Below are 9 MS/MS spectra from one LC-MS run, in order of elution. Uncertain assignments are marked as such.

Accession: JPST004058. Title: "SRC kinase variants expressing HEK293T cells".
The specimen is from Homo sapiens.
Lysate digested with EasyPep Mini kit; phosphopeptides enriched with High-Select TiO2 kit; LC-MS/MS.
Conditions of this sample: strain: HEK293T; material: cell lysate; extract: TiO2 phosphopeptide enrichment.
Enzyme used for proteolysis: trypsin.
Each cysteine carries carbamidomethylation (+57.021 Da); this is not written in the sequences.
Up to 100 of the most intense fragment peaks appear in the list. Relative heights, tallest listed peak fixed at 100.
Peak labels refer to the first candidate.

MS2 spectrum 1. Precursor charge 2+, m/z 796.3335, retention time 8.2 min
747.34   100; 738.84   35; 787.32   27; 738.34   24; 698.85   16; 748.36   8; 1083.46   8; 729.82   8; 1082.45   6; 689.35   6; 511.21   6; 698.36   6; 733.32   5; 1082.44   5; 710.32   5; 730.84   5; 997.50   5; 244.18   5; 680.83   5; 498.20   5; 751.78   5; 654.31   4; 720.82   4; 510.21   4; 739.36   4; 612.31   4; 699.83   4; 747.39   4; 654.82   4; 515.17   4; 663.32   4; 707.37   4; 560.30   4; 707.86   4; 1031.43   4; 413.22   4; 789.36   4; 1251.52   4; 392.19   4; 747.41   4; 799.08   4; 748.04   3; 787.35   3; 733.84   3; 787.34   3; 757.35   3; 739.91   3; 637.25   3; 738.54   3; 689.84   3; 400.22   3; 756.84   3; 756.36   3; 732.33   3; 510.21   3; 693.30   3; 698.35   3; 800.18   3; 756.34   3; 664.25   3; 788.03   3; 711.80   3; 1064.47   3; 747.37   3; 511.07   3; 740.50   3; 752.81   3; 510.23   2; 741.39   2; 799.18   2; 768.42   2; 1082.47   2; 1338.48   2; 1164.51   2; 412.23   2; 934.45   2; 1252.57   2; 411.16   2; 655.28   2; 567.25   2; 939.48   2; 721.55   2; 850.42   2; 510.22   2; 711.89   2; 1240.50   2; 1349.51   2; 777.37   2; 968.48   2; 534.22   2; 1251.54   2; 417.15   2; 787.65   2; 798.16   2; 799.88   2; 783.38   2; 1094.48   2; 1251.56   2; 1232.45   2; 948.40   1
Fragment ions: y3 at 411.16; y4 at 498.20; y10 at 1082.45; b4 at 510.21; y4-H3PO4 at 400.22; b4-H3PO4 at 412.23; b9-H2O at 948.40; prec-H3PO4++ at 747.34; prec-H2O++ at 787.32; y10 isotope at 1083.46
Rank 1: VRSS[+79.9663]PSGNTQSS[+79.9663]PK
Chance of being right: 0.40
Alternatives: VRS[+79.9663]SPSGNTQSS[+79.9663]PK (0.10)
Neutral mass: 1590.652 Da

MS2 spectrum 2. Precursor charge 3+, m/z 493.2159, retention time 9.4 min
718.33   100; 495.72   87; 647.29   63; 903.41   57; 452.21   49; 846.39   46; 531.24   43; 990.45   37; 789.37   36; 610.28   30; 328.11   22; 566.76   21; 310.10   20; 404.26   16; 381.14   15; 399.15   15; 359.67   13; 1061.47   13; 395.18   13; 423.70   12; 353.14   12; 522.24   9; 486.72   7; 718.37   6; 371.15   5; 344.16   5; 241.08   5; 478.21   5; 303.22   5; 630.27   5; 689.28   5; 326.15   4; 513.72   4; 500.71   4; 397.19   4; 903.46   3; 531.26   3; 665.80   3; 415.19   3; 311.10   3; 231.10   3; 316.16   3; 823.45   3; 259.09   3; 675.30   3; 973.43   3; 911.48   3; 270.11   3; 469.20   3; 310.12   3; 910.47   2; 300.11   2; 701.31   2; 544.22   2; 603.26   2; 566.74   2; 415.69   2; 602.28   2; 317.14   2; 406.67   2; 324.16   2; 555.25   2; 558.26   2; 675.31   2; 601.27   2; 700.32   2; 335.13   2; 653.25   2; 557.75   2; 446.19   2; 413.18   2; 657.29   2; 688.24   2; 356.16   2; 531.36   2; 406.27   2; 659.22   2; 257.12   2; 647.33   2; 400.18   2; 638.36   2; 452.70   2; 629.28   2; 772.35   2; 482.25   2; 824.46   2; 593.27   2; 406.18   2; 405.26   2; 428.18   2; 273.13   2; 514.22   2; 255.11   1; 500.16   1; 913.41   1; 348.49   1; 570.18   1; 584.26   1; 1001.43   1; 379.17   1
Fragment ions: y2 at 303.22; y3 at 404.26; y4 at 647.29; y4++ at 324.16; y5 at 718.33; y5++ at 359.67; y6 at 789.37; y6++ at 395.18; y7 at 846.39; y7++ at 423.70; y8 at 903.41; y8++ at 452.21; y9 at 990.45; y9++ at 495.72; y10 at 1061.47; y10++ at 531.24; y11++ at 566.76; y12++ at 610.28; b2 at 259.09; b8 at 689.28; y4-H2O at 629.28; y4-NH3 at 630.27; y5-H2O at 700.32; y5-NH3 at 701.31; y6-NH3 at 772.35; y7-NH3++ at 415.19; y9-NH3 at 973.43; y9-H2O++ at 486.72; y10-H2O++ at 522.24; y11-H2O++ at 557.75; y11-NH3++ at 558.26; y12-H2O++ at 601.27; y13-H2O++ at 665.80; b2-H2O at 241.08; b3-H2O at 328.11; b4-H2O at 399.15; a2 at 231.10; internal SAAS at 317.14; internal AY[+79.9663]TK at 544.22
Rank 1: EESAASGGAAY[+79.9663]TKR
Chance of being right: 0.99
Alternatives: none in contention
Calculated mass: 1476.6246 Da; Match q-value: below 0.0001; Protein: Thyroid hormone receptor-associated protein 3 (THRAP3, Q9Y2W1); Neutral mass: 1476.626 Da

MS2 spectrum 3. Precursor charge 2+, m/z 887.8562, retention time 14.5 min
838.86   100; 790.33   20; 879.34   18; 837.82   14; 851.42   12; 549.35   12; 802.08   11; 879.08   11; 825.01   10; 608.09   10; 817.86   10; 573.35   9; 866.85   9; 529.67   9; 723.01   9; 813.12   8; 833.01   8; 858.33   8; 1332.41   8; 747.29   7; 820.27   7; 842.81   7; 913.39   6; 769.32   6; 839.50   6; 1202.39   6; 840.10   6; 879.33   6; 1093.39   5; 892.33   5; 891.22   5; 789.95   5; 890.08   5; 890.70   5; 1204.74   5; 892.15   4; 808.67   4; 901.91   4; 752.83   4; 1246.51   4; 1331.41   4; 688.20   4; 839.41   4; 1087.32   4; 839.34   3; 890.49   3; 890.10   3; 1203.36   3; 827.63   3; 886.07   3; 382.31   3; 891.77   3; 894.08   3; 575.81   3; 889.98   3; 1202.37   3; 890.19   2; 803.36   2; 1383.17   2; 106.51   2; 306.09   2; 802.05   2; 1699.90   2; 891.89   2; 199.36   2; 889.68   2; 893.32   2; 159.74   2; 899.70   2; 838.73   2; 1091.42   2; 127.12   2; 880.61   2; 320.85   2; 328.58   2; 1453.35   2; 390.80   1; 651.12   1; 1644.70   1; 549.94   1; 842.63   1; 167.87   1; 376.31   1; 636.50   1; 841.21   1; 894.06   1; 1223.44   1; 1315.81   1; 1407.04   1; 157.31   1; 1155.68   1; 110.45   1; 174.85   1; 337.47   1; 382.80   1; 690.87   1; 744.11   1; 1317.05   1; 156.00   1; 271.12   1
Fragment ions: y4 at 573.35; b5 at 688.20; b8 at 1202.37; b9 at 1331.41; y6-H2O at 913.39; prec-H3PO4++ at 838.86; prec-NH3++ at 879.34; b8 isotope at 1203.36
Rank 1: TNY[+79.9663]NDRY[+79.9663]DEIRR
Chance of being right: 0.85
Alternatives: none in contention
Calculated mass: 1773.6873 Da; Protein: Large ribosomal subunit protein eL8 (RPL7A, P62424); Neutral mass: 1773.698 Da

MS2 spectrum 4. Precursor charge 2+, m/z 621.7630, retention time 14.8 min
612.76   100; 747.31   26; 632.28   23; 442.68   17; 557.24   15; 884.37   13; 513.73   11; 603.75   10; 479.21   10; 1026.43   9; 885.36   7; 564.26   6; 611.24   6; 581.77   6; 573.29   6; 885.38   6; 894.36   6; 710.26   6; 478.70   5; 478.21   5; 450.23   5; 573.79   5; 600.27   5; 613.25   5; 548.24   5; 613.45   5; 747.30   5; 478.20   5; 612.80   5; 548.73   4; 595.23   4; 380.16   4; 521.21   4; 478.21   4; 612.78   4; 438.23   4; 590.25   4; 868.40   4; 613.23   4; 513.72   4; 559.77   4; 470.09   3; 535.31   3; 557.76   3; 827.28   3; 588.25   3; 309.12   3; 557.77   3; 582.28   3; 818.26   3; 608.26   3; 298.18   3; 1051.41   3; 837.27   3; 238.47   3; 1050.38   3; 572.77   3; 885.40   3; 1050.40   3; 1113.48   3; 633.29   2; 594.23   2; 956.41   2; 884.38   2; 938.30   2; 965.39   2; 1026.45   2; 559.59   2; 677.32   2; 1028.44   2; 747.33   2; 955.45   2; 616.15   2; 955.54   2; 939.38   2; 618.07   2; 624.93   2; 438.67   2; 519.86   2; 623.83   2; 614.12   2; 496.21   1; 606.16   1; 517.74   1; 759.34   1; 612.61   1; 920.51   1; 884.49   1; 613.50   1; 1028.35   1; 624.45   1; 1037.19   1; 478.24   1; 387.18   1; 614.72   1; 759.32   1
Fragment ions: y4 at 632.28; y5 at 747.31; y6 at 884.37; y6++ at 442.68; y7++ at 478.21; y8 at 1026.45; y8++ at 513.73; y9 at 1113.48; y9++ at 557.24; b5 at 496.21; b6 at 611.24; y9-H2O++ at 548.24; y9-NH3++ at 548.73; b9-H2O at 1050.38; prec-H3PO4++ at 572.77; prec-H2O++ at 612.76; prec-NH3++ at 613.25
Rank 1: ESAAHDY[+79.9663]TLR
Chance of being right: 0.99
Alternatives: none in contention
Calculated mass: 1241.5078 Da; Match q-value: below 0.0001; Protein: Tyrosine-protein phosphatase non-receptor type 11 (PTPN11, Q06124); Neutral mass: 1241.511 Da

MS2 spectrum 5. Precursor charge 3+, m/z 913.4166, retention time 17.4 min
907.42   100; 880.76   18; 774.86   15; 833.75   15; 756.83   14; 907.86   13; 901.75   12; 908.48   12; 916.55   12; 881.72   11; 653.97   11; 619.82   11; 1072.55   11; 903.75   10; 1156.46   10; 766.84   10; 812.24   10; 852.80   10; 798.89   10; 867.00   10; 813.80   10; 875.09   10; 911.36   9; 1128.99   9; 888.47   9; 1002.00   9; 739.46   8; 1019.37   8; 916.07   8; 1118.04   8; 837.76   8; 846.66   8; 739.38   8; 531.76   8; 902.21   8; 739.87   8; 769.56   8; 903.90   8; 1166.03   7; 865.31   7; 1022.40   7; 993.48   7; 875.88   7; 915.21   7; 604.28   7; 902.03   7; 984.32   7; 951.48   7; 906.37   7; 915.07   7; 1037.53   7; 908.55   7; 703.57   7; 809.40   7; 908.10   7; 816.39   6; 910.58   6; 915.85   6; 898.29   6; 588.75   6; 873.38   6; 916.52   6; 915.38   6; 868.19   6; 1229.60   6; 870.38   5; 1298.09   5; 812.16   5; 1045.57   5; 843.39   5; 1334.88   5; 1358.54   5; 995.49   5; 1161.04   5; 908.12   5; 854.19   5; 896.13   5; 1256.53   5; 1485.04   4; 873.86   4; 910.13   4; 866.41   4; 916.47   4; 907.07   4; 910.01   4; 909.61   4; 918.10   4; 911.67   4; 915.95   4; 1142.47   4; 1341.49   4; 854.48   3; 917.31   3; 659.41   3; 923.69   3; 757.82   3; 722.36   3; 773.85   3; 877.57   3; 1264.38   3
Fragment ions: y8 at 722.36; y9 at 809.40; y11 at 993.48; y13 at 1341.49; y21++ at 1128.99; b14++ at 873.38; y12-H2O at 1142.47; y12-H3PO4++ at 531.76; y14-H3PO4 at 1358.54; y15-H3PO4++ at 757.82; prec-H3PO4+++ at 880.76; prec-H2O+++ at 907.42
Rank 1: ERPVQSLKTSRDT[+79.9663]S[+79.9663]PSSGSAVSSSK
Chance of being right: 0.35
Alternatives: ERPVQS[+79.9663]LKTSRDTS[+79.9663]PSSGSAVSSSK (0.25); ERPVQSLKTS[+79.9663]RDTS[+79.9663]PSSGSAVSSSK (0.10)
Neutral mass: 2737.228 Da

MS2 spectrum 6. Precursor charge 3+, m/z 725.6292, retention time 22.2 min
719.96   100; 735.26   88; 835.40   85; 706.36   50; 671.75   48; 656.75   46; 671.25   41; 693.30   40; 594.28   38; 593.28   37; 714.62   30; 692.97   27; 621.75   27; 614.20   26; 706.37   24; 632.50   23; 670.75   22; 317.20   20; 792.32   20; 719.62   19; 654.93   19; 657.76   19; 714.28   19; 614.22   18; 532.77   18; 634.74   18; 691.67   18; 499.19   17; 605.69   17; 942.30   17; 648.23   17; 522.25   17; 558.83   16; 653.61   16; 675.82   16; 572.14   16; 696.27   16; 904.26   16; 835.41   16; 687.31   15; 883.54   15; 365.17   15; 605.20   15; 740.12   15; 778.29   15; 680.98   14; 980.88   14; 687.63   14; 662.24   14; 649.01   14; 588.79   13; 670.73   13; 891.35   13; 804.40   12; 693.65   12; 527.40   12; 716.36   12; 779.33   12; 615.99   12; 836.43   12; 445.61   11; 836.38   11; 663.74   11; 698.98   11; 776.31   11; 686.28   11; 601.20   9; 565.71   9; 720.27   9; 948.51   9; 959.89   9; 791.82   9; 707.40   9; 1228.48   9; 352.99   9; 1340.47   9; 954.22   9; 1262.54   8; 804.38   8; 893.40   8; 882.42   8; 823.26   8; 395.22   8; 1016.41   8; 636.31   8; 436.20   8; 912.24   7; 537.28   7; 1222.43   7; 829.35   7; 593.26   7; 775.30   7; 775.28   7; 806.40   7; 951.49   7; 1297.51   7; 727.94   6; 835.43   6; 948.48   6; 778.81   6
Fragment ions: y6 at 593.28; y7 at 706.36; y8 at 835.40; y9 at 948.48; y11++ at 588.79; b6 at 775.30; b7 at 942.30; b10++ at 614.20; b11 at 1340.47; b11++ at 670.75; b12++ at 735.26; b13++ at 791.82; b10-H2O++ at 605.20; b10-NH3++ at 605.69; b11-H3PO4++ at 621.75; b11-NH3++ at 662.24; b12-H3PO4++ at 686.28; prec-H3PO4+++ at 692.97; prec-H2O+++ at 719.62; prec-NH3+++ at 719.96; prec-H3PO4+++ isotope at 693.30
Rank 1: TGVHHY[+79.9663]S[+79.9663]GNNIELGTACGK
Chance of being right: 0.65
Alternatives: T[+79.9663]GVHHY[+79.9663]SGNNIELGTACGK (0.15); T[+79.9663]GVHHYS[+79.9663]GNNIELGTACGK (0.05)
Protein: Large ribosomal subunit protein eL30 (RPL30, P62888); Neutral mass: 2173.866 Da

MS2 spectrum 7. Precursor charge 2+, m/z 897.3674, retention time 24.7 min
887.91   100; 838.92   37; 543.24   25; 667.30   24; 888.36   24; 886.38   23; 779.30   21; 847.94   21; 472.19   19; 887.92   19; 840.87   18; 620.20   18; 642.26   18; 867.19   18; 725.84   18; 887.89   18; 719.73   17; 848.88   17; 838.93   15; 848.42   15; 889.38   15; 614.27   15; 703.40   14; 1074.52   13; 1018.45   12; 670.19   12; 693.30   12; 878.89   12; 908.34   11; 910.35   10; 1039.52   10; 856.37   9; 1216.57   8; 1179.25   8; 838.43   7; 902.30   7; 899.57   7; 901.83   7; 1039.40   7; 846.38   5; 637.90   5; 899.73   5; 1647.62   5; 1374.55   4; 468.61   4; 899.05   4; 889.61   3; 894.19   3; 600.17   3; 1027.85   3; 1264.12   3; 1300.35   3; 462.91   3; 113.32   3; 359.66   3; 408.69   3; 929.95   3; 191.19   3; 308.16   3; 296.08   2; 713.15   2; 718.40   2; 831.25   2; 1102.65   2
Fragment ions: y7 at 779.30; y8 at 908.34; y9 at 1039.40; b6 at 642.26; b8 at 886.38; b12 at 1374.55; b15 at 1647.62; a6 at 614.27; prec-H2O++ at 888.36
Rank 1: KGAY[+79.9663]AAIMEEDDEGSK
Chance of being right: 0.90
Alternatives: none in contention
Calculated mass: 1792.7227 Da; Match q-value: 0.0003; Protein: Chromodomain-helicase-DNA-binding protein 8 (CHD8, Q9HCK8); Neutral mass: 1792.720 Da

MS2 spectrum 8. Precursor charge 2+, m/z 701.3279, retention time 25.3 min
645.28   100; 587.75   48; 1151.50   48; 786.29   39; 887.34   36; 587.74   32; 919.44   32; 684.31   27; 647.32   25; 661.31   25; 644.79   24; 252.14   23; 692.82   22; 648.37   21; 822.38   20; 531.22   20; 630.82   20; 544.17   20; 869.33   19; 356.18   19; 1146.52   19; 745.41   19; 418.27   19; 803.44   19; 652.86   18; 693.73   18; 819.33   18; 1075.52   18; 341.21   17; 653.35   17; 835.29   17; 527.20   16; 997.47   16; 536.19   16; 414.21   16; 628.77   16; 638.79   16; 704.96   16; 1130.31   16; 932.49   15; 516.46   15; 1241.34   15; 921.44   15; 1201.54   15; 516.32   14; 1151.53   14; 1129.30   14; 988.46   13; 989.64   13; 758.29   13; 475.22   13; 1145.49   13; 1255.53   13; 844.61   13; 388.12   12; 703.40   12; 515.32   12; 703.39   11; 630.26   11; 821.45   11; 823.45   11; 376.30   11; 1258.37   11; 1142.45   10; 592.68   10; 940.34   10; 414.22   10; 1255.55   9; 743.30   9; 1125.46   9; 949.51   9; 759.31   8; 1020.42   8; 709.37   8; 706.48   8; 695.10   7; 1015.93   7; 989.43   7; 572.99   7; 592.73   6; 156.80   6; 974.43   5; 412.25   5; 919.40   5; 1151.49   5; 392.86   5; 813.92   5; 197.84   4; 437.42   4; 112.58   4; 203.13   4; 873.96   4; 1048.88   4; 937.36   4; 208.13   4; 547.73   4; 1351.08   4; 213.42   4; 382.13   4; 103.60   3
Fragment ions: y4 at 418.27; y5 at 515.32; y7 at 745.41; y9 at 1151.50; y10++ at 644.79; b3 at 414.21; b5 at 786.29; b6 at 887.34; b9 at 1142.45; b10 at 1255.53; b6-H2O at 869.33; a5 at 758.29; prec-NH3++ at 692.82
Rank 1: LHYY[+79.9663]ETPTGIK
Chance of being right: 0.95
Alternatives: none in contention
Calculated mass: 1400.6377 Da; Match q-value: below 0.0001; Protein: Trafficking protein particle complex subunit 1 (TRAPPC1, Q9Y5R8); Neutral mass: 1400.641 Da

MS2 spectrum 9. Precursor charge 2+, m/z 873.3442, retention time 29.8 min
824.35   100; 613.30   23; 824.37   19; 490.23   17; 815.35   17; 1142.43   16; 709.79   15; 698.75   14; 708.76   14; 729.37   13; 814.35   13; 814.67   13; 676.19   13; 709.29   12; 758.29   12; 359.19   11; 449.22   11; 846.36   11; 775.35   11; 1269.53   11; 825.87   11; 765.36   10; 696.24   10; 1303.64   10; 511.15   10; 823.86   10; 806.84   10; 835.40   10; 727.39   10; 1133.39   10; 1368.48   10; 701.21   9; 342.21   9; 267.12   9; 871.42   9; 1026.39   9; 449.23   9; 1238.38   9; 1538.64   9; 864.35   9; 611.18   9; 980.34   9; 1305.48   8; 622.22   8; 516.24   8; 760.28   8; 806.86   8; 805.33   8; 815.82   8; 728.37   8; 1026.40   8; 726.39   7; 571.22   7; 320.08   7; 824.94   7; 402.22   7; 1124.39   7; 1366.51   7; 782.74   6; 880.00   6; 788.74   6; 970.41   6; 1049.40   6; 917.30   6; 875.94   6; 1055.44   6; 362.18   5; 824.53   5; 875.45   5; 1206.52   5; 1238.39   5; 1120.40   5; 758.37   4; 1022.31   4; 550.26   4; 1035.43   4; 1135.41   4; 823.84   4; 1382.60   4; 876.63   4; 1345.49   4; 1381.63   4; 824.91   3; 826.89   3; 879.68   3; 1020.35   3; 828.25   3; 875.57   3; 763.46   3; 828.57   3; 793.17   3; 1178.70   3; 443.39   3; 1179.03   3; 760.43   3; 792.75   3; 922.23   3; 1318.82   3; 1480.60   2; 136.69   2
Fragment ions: y4 at 516.24; y5 at 613.30; y6 at 726.39; y10 at 1366.51; b8 at 1133.39; b10 at 1345.49; y11-H3PO4 at 1381.63; b3-H2O at 362.18; b4-H3PO4 at 449.22; b5-H3PO4 at 550.26; b8-H3PO4 at 1035.43; prec-H3PO4++ at 824.35; prec-H2O++ at 864.35
Rank 1: HELS[+79.9663]TEY[+79.9663]IPDPER
Chance of being right: 0.70
Alternatives: HELST[+79.9663]EY[+79.9663]IPDPER (0.25)
Protein: Protein RRP5 homolog (PDCD11, Q14690); Neutral mass: 1744.674 Da